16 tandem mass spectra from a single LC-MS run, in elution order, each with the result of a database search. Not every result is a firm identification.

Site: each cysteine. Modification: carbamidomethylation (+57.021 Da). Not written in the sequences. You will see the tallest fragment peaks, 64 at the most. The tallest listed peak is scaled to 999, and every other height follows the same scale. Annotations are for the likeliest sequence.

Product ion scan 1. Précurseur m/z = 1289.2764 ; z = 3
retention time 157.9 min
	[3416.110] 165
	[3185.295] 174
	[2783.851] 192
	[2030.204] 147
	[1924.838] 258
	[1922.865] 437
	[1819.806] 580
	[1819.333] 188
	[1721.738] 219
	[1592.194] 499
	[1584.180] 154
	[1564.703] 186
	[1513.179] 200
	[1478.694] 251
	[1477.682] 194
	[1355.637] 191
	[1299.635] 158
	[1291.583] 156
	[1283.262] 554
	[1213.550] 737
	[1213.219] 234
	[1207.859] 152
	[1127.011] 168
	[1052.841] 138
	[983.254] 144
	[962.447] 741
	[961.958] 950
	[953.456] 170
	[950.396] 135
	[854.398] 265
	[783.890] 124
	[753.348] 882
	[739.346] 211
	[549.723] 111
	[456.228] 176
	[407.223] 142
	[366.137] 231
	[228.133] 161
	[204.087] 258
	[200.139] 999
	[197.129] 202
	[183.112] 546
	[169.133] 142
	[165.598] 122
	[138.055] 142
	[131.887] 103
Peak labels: 753.348 = y6, 854.398 = y7 +T, 953.456 = y8 +V, 1477.682 = y13, 739.346 = y13++, 1564.703 = y14 +S, 1922.865 = y18, 961.958 = y18++, 1127.011 = y22++, 1513.179 = y30++, 1592.194 = y32++ +GT, 1721.738 = y34++ +MQ, 1819.806 = y36++ +PV, 1213.550 = y36+++, 228.133 = b2 +QV, 407.223 = b4-NH3, 200.139 = a2, 1283.262 = p-H2O+++, 169.133 = int VP-CO, 197.129 = int VP, 1478.694 = y13 iso1
Candidates, best first:
1. QVPVMQGTGMQGASIQGGSQ(+0.98)PGGFSPGQNQVTPQDHEK	40%
2. QVPVMQGTGMQGASIQGGSQPGGFSPGQNQVTPQDHEK selected as M+1	5%
3. QVPVMQGTGMQ(+0.98)GASIQGGSQPGGFSPGQNQVTPQDHEK	5%
4. QVPVMQGTGMQGASIQ(+0.98)GGSQPGGFSPGQNQVTPQDHEK	5%

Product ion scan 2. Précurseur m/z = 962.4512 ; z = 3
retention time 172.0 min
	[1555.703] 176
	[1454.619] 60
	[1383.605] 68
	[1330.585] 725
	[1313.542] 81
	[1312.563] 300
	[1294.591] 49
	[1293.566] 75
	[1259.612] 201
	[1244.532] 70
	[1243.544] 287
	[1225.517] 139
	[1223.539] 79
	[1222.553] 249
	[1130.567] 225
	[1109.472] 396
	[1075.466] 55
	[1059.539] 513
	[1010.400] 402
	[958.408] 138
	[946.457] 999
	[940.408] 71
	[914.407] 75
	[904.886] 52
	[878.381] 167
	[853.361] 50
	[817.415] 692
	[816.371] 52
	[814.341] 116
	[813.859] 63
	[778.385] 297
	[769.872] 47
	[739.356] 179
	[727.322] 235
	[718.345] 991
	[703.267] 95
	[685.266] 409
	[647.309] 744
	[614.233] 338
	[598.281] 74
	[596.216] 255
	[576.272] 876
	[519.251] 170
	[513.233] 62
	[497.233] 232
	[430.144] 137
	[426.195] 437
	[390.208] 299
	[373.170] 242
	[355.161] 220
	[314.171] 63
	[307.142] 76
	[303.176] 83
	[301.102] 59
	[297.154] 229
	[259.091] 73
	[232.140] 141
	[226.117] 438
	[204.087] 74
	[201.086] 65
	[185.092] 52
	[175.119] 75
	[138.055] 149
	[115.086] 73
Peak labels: 175.119 = y1 +R, 232.140 = y2 +G, 303.176 = y3 +A, 390.208 = y4 +S, 519.251 = y5 +E, 576.272 = y6 +G, 647.309 = y7 +A, 718.345 = y8 +A, 817.415 = y9 +V, 946.457 = y10 +E, 1059.539 = y11 +I, 1130.567 = y12 +A, 1259.612 = y13 +E, 778.385 = y16++ +PQA, 373.170 = b4, 598.281 = b6 +PQ, 727.322 = b7 +Q(+0.98), 1243.544 = b13, 1330.585 = b14 +S, 769.872 = y16-NH3++, 226.117 = b3-H2O, 355.161 = b4-H2O, 853.361 = b9-H2O, 1225.517 = b13-H2O, 1312.563 = b14-H2O, 1313.542 = b14-NH3, 185.092 = int SP, 201.086 = int AE, 297.154 = int PQA, 314.171 = int EAI, 426.195 = int PQAE, 497.233 = int PQAEA
Candidates, best first:
1. VSGEPQQ(+0.98)SGDGSLSPQAEAIEVAAGESAGR	90%
2. VSGEPQ(+0.98)QSGDGSLSPQAEAIEVAAGESAGR	10%
The doubt is over which residue is modified.
Error: -0.2 ppm
Order not fixed by the main ion series: V1-E4, P5-Q6, S8-L13, P15-A17

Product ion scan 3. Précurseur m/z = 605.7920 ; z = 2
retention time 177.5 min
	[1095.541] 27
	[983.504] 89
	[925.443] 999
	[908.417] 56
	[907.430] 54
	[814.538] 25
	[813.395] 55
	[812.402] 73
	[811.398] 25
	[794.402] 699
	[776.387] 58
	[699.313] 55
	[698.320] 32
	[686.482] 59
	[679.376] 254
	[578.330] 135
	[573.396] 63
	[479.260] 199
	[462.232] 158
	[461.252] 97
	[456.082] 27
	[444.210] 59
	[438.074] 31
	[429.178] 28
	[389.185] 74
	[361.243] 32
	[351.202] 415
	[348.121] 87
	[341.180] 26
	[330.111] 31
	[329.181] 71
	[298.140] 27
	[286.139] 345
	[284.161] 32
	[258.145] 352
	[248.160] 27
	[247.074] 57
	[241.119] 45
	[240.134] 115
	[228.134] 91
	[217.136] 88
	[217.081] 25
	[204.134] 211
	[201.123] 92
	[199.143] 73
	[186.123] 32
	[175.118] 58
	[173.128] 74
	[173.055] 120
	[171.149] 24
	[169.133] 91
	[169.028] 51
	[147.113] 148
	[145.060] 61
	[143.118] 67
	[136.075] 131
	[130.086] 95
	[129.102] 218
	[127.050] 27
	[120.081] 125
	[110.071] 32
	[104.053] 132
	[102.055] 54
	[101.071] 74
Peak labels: 147.113 = y1 +K, 204.134 = y2 +G, 351.202 = y3 +F, 479.260 = y4 +Q, 578.330 = y5 +V, 679.376 = y6 +T, 794.402 = y7 +D, 925.443 = y8 +M, 1095.541 = y10 +GI, 173.055 = b2 +N(+0.98)G, 286.139 = b3 +I, 129.102 = y1-H2O, 130.086 = y1-NH3, 186.123 = y2-H2O, 461.252 = y4-H2O, 462.232 = y4-NH3, 776.387 = y7-H2O, 907.430 = y8-H2O, 908.417 = y8-NH3, 145.060 = a2, 258.145 = a3, 173.128 = int TV-CO, 201.123 = int TV, 217.081 = int DT, 228.134 = int VQ, 247.074 = int MD, 329.181 = int TVQ, 330.111 = int MDT-H2O, 348.121 = int MDT, 444.210 = int DTVQ, 101.071 = Imm-Q, 104.053 = Imm-M, 120.081 = Imm-F
Candidates, best first:
1. N(+0.98)GIMDTVQFGK	99%
Error: -0.4 ppm
Order not fixed by the main ion series: none

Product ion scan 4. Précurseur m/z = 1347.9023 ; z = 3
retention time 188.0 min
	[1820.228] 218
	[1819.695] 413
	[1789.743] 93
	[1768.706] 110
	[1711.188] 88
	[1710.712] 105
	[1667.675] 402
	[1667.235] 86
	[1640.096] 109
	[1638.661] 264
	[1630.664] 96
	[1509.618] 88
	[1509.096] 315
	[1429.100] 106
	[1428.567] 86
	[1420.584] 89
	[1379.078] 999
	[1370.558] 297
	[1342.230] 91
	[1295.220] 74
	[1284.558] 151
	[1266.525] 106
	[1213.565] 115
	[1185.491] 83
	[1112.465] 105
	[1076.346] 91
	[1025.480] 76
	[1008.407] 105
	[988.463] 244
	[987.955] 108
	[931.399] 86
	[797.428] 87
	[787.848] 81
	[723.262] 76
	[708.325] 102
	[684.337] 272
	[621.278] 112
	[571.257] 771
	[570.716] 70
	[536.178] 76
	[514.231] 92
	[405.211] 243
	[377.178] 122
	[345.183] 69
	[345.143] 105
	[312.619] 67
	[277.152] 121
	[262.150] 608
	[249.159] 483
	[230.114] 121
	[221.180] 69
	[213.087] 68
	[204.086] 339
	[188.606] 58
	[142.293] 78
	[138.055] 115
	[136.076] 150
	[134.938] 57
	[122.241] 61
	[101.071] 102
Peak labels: 262.150 = y2 +SR, 377.178 = y3 +D, 514.231 = y4 +H, 571.257 = y5 +G, 684.337 = y6 +I, 797.428 = y7 +L, 1213.565 = y10 +CQQ, 1789.743 = y15, 1429.100 = y24++, 1509.096 = y25++ +C, 1667.675 = y28++ +GPY, 1711.188 = y29++ +S, 1768.706 = y30++ +D, 277.152 = b2 +YI, 405.211 = b3 +Q, 621.278 = b5 +TD, 708.325 = b6 +S, 1185.491 = b10, 1284.558 = b11 +V, 1819.695 = b15, 1370.558 = y23-H2O++, 1420.584 = y24-NH3++, 1630.664 = y27-NH3++, 1008.407 = b9-NH3, 1266.525 = b11-H2O, 249.159 = a2, 1342.230 = p-NH3+++, 230.114 = int QT, 536.178 = int PCYD, 101.071 = Imm-Q, 136.076 = Imm-Y
Candidates, best first:
1. YIQTDSGPYCVPCYDNTFAN(+0.98)TCAECQQLIGHDSR	80%
2. YIQTDSGPYCVPCYDN(+0.98)TFANTCAECQQLIGHDSR	10%
The doubt is over which residue is modified.

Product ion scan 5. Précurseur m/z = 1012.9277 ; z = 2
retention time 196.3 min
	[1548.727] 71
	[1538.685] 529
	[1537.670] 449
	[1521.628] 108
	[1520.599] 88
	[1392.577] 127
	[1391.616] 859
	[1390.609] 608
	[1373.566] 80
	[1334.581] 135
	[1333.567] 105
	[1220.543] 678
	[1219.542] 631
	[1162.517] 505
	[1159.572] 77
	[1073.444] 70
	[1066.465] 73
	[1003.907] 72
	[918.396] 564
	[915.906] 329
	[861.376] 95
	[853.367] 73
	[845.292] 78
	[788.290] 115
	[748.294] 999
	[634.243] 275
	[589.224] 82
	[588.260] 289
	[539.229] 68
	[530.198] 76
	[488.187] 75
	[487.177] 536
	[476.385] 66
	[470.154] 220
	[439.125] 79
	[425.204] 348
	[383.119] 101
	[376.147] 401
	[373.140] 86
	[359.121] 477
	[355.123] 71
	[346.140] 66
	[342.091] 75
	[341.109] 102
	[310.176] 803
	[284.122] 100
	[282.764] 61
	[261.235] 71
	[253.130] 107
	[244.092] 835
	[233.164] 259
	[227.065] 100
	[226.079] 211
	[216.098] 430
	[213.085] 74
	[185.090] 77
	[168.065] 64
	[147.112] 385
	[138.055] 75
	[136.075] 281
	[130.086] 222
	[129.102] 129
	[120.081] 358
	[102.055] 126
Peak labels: 147.112 = y1 +K, 310.176 = y2 +Y, 425.204 = y3 +D, 588.260 = y4 +Y, 748.294 = y5 +C, 861.376 = y6 +L, 918.396 = y7 +G, 1162.517 = y9 +PF, 1219.542 = y10 +G, 1333.567 = y11 +N, 1390.609 = y12 +G, 1537.670 = y13 +F, 244.092 = b2 +NE, 359.121 = b3 +D, 487.177 = b4 +Q, 634.243 = b5 +F, 129.102 = y1-H2O, 130.086 = y1-NH3, 1373.566 = y12-NH3, 226.079 = b2-H2O, 227.065 = b2-NH3, 341.109 = b3-H2O, 342.091 = b3-NH3, 470.154 = b4-NH3, 788.290 = b7-NH3, 845.292 = b8-NH3, 216.098 = a2, 1003.907 = p-NH3++, 439.125 = int CYD, 102.055 = Imm-E, 120.081 = Imm-F, 136.075 = Imm-Y, 1220.543 = y10 iso1, 1334.581 = y11 iso1, 1391.616 = y12 iso1, 1538.685 = y13 iso1
Candidates, best first:
1. NEDQFGNGPFGLCYDYK selected as M+1	90%
Order not fixed by the main ion series: N1-E2, P9-F10

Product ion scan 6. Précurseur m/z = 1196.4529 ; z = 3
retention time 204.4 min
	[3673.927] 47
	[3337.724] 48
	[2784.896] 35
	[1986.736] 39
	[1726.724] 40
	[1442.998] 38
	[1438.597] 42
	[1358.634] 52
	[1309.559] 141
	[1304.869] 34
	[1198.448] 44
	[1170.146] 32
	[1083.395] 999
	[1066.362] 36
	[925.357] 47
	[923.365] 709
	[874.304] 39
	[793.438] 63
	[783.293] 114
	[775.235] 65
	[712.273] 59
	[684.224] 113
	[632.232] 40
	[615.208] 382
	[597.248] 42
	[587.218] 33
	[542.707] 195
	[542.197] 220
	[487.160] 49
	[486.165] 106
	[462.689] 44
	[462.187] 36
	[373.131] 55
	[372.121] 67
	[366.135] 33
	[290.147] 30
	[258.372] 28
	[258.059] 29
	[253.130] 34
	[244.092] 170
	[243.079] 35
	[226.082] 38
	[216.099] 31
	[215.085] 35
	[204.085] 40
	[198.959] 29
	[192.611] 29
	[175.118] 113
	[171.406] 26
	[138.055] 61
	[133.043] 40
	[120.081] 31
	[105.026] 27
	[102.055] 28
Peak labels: 175.118 = y1 +R, 290.147 = y2 +D, 597.248 = y4 +CF, 712.273 = y5 +D, 923.365 = y7 +PN, 462.187 = y7++, 1083.395 = y8 +C, 542.197 = y8++, 1309.559 = y10 +LI, 1438.597 = y11 +E, 1986.736 = y16, 632.232 = b5, 1066.362 = y8-NH3, 486.165 = b4-NH3, 615.208 = b5-NH3, 775.235 = b6-NH3, 874.304 = b7-NH3, 133.043 = a1, 216.099 = int EN-CO, 226.082 = int EN-H2O, 244.092 = int EN, 373.131 = int ENE, 487.160 = int CPND, 102.055 = Imm-E, 120.081 = Imm-F, 462.689 = y7++ iso1
Candidates, best first:
1. CVENECVCDEGFTGEDCSELICPNDCFDR selected as M+1	90%
Order not fixed by the main ion series: C1-E5, C6-T13, G14-S18, P23-N24, C26-F27

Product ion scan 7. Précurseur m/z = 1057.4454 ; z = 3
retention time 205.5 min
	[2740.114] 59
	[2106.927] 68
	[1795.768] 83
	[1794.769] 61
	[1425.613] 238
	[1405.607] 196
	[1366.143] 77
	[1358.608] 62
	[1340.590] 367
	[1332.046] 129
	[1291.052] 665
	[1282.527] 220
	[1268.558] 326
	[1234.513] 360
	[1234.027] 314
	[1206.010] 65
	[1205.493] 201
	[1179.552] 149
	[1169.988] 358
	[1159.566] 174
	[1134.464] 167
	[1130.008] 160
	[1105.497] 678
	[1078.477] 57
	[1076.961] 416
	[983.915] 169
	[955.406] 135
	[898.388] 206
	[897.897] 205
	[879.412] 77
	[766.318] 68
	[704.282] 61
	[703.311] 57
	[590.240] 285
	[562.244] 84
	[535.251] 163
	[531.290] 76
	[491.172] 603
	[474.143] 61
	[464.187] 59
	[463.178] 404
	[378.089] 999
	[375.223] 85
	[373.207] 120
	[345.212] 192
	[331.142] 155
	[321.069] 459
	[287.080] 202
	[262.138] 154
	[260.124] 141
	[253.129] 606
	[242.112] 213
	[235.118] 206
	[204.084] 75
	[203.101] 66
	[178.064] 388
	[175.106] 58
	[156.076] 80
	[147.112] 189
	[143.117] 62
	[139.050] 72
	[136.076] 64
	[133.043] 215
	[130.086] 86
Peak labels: 147.112 = y1 +K, 262.138 = y2 +D, 375.223 = y3 +L, 535.251 = y4 +C, 766.318 = y6 +CA, 879.412 = y7 +L, 1105.497 = y9 +PE, 1268.558 = y10 +Y, 1405.607 = y11 +H, 703.311 = y11++, 1795.768 = y14 +N(+0.98)FQ, 898.388 = y14++, 955.406 = y15++ +N, 983.915 = y16++ +G, 1076.961 = y17++ +W, 1134.464 = y18++ +D, 1169.988 = y19++ +A, 1205.493 = y20++ +A, 1234.027 = y21++ +G, 1291.052 = y22++ +N, 1340.590 = y23++ +V, 1425.613 = y25++ +GL, 321.069 = b2 +CC, 378.089 = b3 +G, 491.172 = b4 +L, 590.240 = b5 +V, 704.282 = b6 +N, 130.086 = y1-NH3, 1282.527 = y22-NH3++, 1332.046 = y23-NH3++, 133.043 = a1, 463.178 = a4, 562.244 = a5, 331.142 = int CGL, 136.076 = Imm-Y
Candidates, best first:
1. CCGLVNGAADWGNN(+0.98)FQHYPELCACLDK	50%
2. CCGLVNGAADWGN(+0.98)NFQHYPELCACLDK	25%
3. CCGLVNGAADWGNNFQ(+0.98)HYPELCACLDK	25%
The doubt is over which residue is modified.

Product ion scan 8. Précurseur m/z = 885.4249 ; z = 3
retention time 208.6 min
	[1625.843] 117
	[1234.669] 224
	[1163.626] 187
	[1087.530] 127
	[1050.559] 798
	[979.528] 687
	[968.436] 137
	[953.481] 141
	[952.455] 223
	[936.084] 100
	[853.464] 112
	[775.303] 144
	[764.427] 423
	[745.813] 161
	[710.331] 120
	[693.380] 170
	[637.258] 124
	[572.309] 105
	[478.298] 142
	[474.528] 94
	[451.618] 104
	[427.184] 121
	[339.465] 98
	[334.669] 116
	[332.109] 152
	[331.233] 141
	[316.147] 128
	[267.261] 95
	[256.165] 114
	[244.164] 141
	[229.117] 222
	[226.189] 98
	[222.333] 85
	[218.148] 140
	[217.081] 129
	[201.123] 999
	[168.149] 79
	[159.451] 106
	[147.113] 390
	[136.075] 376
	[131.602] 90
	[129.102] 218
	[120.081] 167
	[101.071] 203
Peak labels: 147.113 = y1 +K, 218.148 = y2 +A, 331.233 = y3 +L, 478.298 = y4 +F, 693.380 = y6 +SQ, 764.427 = y7 +A, 979.528 = y9 +SQ, 1050.559 = y10 +A, 1163.626 = y11 +L, 1234.669 = y12 +A, 229.117 = b2 +DI, 316.147 = b3 +S, 775.303 = b7, 129.102 = y1-H2O, 427.184 = b4-H2O, 201.123 = a2, 217.081 = int SE, 256.165 = int ALA, 332.109 = int SED, 101.071 = Imm-Q, 120.081 = Imm-F
Candidates, best first:
1. DISEDQSSAEQTQALASQASQFLAK selected as M+1	90%
Order not fixed by the main ion series: D1-I2, E4-S7, S8-Q13, S17-Q18, S20-Q21

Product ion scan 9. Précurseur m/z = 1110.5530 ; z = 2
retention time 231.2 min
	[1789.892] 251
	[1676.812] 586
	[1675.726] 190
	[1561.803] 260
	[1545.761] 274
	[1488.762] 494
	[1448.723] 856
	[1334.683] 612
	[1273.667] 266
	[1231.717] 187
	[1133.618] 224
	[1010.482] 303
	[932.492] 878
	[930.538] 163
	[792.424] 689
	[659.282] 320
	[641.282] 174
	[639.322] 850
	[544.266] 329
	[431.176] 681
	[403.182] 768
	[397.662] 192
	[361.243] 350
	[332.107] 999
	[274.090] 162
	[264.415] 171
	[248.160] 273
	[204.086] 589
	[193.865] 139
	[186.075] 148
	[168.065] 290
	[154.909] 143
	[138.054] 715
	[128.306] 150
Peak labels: 248.160 = y2 +TK, 361.243 = y3 +I, 792.424 = y7, 1133.618 = y10 +DLI, 1334.683 = y12 +NS, 1448.723 = y13 +N, 1561.803 = y14 +L, 332.107 = b3 +TDD, 431.176 = b4 +V, 659.282 = b6 +LD, 641.282 = b6-H2O, 403.182 = a4
Candidates, best first:
1. TDDVLDLNNSDLIACTVITK	99%
Error: -3.5 ppm
Order not fixed by the main ion series: T1-D3, L5-D6, N9-S10, D11-I13, A14-V17, T19-K20

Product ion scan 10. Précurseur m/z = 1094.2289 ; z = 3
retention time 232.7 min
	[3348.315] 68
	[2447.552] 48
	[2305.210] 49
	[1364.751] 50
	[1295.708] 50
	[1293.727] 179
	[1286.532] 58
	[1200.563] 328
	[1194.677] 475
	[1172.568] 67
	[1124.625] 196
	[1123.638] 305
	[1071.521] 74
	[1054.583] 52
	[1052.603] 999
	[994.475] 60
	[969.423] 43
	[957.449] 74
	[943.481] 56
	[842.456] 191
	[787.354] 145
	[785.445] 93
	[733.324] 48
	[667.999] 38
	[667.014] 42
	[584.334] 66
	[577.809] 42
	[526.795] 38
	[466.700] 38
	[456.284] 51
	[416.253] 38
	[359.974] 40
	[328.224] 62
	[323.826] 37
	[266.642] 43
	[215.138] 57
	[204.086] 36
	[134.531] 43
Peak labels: 785.445 = y7, 842.456 = y8 +G, 1052.603 = y10 +PL, 526.795 = y10++, 1123.638 = y11 +A, 1194.677 = y12 +A, 1293.727 = y13 +V, 1364.751 = y14 +A, 215.138 = b2 +TL, 328.224 = b3 +L, 456.284 = b4 +Q, 584.334 = b5 +Q, 1071.521 = b9, 1200.563 = b10 +E, 1172.568 = a10
Candidates, best first:
1. TLLQQTQEEEPSTQSSQAVAAPLGPLLDEAK selected as M+1	90%
Order not fixed by the main ion series: T1-L2, T6-E9, P11-Q17, P22-L23, P25-K31

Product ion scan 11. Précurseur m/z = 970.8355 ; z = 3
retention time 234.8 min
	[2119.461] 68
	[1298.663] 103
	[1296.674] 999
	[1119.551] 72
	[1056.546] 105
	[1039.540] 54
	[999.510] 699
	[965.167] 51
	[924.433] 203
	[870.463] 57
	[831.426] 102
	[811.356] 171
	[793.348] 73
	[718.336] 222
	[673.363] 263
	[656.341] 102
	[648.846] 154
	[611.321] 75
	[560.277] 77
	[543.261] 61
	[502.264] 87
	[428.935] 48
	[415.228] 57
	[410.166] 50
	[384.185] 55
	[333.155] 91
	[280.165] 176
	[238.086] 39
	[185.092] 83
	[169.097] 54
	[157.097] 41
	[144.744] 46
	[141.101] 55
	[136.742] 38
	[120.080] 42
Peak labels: 415.228 = y4, 502.264 = y5 +S, 718.336 = y7 +SE, 831.426 = y8 +L, 999.510 = y10 +PA, 1296.674 = y13 +PSL, 648.846 = y13++, 1119.551 = y23++, 333.155 = b3 +FNA, 560.277 = b5 +LN, 673.363 = b6 +L, 1056.546 = b10, 543.261 = b5-NH3, 656.341 = b6-NH3, 1039.540 = b10-NH3, 965.167 = p-NH3+++, 141.101 = int PA-CO, 157.097 = int PS-CO, 169.097 = int PA, 185.092 = int PS, 384.185 = int PGQT, 120.080 = Imm-F
Candidates, best first:
1. FNALNLPGQTPSSSSIPSLPALSESPNGK	90%
Error: +2.6 ppm
Order not fixed by the main ion series: F1-A3, L4-N5, P7-T10, P11-I16, P17-L19, P20-A21, S23-E24, P26-K29

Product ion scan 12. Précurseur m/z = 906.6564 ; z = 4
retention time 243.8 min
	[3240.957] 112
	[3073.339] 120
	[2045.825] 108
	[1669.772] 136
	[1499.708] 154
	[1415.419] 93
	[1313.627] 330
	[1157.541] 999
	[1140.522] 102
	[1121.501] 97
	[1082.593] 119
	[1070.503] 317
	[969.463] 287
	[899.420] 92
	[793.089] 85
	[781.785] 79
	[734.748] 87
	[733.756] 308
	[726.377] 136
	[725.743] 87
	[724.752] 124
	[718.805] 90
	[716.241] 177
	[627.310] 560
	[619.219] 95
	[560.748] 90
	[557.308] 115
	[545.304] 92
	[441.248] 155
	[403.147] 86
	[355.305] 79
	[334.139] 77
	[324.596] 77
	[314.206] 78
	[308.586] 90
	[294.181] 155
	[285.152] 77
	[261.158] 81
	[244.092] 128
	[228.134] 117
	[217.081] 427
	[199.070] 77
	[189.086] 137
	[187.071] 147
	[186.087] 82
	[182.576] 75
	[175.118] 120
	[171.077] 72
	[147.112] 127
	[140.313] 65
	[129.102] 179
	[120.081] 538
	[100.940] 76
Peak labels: 147.112 = y1 +K, 294.181 = y2 +F, 441.248 = y3 +F, 627.310 = y5 +GE, 726.377 = y6 +V, 969.463 = y8 +DQ, 1070.503 = y9 +T, 1157.541 = y10 +S, 1313.627 = y12 +GV, 1499.708 = y14 +GE, 899.420 = y17++ +QGL, 217.081 = b2 +TD, 403.147 = b4 +AD, 619.219 = b6 +SE, 129.102 = y1-H2O, 1140.522 = y10-NH3, 199.070 = b2-H2O, 189.086 = a2, 186.087 = int QG, 187.071 = int DA, 228.134 = int VQ, 244.092 = int DQ, 261.158 = int IF, 285.152 = int VQG, 334.139 = int GEF, 120.081 = Imm-F
Candidates, best first:
1. TDADSESDNSDNNTIFVQGLGEGVSTDQVGEFFK selected as M+1	90%
Order not fixed by the main ion series: T1-D2, A3-D4, S5-E6, S7-V17, Q18-L20, G21-E22, G23-V24, D27-Q28, G30-E31

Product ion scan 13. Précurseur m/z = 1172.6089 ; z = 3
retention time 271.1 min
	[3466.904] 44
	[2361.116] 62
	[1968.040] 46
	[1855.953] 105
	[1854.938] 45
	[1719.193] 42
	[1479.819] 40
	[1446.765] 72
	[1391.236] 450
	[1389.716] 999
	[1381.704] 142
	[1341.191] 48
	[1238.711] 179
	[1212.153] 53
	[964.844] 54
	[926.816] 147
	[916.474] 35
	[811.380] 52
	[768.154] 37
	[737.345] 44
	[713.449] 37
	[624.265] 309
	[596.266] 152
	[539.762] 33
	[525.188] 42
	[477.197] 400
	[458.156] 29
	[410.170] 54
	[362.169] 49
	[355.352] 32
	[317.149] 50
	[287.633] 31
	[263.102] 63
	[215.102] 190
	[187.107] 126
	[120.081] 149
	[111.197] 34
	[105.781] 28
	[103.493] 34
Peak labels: 713.449 = y7, 1238.711 = y12, 1854.938 = y18, 1968.040 = y19 +I, 1341.191 = y26++, 1389.716 = y27++ +P, 215.102 = b2 +DV, 362.169 = b3 +F, 477.197 = b4 +D, 624.265 = b5 +F, 737.345 = b6 +I, 187.107 = a2, 596.266 = a5, 263.102 = int FD, 410.170 = int FDF, 120.081 = Imm-F, 1855.953 = y18 iso1
Candidates, best first:
1. DVFDFIPGSDQLNVISCQGLAPSQGRPGLSLVK selected as M+1	90%
Order not fixed by the main ion series: D1-V2, G8-V14, S16-A21, P22-R26, P27-K33

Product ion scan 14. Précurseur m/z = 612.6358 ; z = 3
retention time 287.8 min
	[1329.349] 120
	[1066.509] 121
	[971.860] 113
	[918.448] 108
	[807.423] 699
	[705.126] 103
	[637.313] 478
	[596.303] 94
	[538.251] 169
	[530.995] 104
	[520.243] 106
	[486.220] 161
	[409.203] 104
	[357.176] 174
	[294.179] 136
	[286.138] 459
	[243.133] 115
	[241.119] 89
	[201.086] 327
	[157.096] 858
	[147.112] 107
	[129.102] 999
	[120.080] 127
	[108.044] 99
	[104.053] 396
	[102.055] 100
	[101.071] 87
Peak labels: 147.112 = y1 +K, 294.179 = y2 +F, 409.203 = y3 +D, 538.251 = y4 +E, 637.313 = y5 +V, 807.423 = y7 +GL, 1066.509 = y9 +MQ, 157.096 = b1 +(+43.01)-L, 286.138 = b2 +E, 357.176 = b3 +A, 486.220 = b4 +E, 520.243 = y4-H2O, 918.448 = y8-NH3, 129.102 = a1, 201.086 = int EA, 243.133 = int EL, 101.071 = Imm-Q, 102.055 = Imm-E, 104.053 = Imm-M, 120.080 = Imm-F
Candidates, best first:
1. (+43.01)-LEAELGNMQGLVEDFK	99%
Error: +4.6 ppm
Order not fixed by the main ion series: L5-N7, M8-Q9, G10-L11

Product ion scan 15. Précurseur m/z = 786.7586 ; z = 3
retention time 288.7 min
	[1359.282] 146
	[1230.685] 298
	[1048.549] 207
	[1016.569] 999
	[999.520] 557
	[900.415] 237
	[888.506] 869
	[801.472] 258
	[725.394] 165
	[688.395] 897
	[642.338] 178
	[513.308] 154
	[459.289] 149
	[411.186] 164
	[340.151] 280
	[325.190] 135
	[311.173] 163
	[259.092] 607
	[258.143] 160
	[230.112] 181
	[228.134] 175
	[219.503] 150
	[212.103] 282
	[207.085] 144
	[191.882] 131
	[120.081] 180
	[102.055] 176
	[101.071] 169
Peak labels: 459.289 = y4, 688.395 = y6 +TQ, 801.472 = y7 +I, 888.506 = y8 +S, 1016.569 = y9 +Q, 1230.685 = y11 +TI, 259.092 = b2 +EE, 900.415 = b9, 258.143 = y2-NH3, 999.520 = y9-NH3, 340.151 = b3-H2O, 411.186 = b4-H2O, 102.055 = a1, 212.103 = int QT-H2O, 228.134 = int VQ, 230.112 = int QT, 101.071 = Imm-Q
Candidates, best first:
1. EEVAGTLEAVQTIQSITQALQK selected as M+1	90%
Order not fixed by the main ion series: V3-A9, V10-Q11, T12-I13, T17-Q18, A19-K22

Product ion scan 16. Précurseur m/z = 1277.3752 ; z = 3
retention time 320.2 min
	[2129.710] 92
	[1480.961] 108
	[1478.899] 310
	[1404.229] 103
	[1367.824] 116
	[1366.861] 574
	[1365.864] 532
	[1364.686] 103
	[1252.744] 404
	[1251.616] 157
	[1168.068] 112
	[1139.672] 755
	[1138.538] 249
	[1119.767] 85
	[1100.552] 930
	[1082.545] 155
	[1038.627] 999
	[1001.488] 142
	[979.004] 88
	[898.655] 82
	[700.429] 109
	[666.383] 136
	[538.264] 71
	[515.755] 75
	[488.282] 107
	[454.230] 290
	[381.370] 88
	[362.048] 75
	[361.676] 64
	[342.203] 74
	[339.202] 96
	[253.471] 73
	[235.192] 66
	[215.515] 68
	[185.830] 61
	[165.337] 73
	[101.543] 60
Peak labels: 488.282 = y4, 700.429 = y6 +LV, 1038.627 = y9 +PQI, 1139.672 = y10 +T, 1252.744 = y11 +L, 1365.864 = y12 +I, 1001.488 = b11, 1100.552 = b12 +V, 342.203 = y6-NH3++, 1082.545 = b12-H2O, 339.202 = int PQI, 454.230 = int PVEQ, 666.383 = int PVEQIV, 1366.861 = y12 iso1
Candidates, best first:
1. VTGISGATAENVPVEQIVENNDIIILTPQILVNNLK selected as M+1	60%

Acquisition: Biological source: Homo sapiens. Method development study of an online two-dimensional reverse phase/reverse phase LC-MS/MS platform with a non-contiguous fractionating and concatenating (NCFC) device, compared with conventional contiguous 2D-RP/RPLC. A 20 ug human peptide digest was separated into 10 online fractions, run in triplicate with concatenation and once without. Sample details: fraction: 06. Proteins were proteolysed with trypsin. The fragmentation method was HCD.